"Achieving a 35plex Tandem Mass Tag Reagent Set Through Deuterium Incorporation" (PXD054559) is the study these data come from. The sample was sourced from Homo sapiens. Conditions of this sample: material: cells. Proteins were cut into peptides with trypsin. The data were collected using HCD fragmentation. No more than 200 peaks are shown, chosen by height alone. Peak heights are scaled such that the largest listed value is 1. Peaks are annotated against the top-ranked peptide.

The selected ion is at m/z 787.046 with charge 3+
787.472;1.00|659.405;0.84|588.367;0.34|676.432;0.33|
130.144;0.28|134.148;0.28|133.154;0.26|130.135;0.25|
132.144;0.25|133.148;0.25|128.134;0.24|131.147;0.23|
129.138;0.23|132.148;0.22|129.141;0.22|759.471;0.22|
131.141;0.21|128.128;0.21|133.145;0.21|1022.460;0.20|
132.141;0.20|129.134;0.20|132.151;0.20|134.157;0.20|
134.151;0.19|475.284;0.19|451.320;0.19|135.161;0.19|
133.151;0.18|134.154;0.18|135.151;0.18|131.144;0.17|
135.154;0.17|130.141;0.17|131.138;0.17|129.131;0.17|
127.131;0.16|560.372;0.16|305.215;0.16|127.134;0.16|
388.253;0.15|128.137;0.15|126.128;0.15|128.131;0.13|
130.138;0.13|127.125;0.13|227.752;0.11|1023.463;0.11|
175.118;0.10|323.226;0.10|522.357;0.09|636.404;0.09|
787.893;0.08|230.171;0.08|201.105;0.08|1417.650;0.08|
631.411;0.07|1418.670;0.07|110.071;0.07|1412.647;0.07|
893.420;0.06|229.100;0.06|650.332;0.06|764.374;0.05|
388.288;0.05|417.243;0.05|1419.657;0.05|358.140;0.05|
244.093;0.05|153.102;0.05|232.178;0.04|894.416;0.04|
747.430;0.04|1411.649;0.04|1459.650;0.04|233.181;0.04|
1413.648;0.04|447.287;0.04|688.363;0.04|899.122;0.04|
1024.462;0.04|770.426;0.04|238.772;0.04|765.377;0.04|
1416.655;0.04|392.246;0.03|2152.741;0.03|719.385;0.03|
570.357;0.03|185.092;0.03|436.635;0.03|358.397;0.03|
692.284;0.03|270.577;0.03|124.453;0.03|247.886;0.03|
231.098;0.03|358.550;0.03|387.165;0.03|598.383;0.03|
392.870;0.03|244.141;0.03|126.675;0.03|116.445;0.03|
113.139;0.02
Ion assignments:
ion	m/z
y1	451.32
y2	522.36
y3	636.40
b1	392.25
b3	650.33
b4	764.37
b5	893.42
b6	1022.46
y4-NH3	747.43
whole tag	305.22
reporter ion	126.13
reporter ion	127.13
reporter ion	127.13
reporter ion	127.13
reporter ion	128.13
reporter ion	128.13
reporter ion	128.13
reporter ion	128.14
reporter ion	129.13
reporter ion	129.13
reporter ion	129.14
reporter ion	129.14
reporter ion	130.14
reporter ion	130.14
reporter ion	130.14
reporter ion	130.14
reporter ion	131.14
reporter ion	131.14
reporter ion	131.14
reporter ion	131.15
reporter ion	132.14
reporter ion	132.14
reporter ion	132.15
reporter ion	132.15
reporter ion	133.15
reporter ion	133.15
reporter ion	133.15
reporter ion	133.15
reporter ion	134.15
reporter ion	134.15
reporter ion	134.15
reporter ion	134.16
reporter ion	135.15
reporter ion	135.15
reporter ion	135.16
b4 M+1	765.38
b5 M+1	894.42
b6 M+1	1023.46
b6 M+2	1024.46
Plausible peptides:
1. [+304.2071]-SEENEEPMETDQNAK[+304.2071] - 99%
Theoretical neutral mass: 2358.1142 Da | Share of listed intensity explained: 60% | Backbone bonds with an ion: 8 of 14 | From protein: Heat shock 70 kDa protein 4 (HSPA4, P34932) | Species: Homo sapiens | Order taken from the database: P7-Q12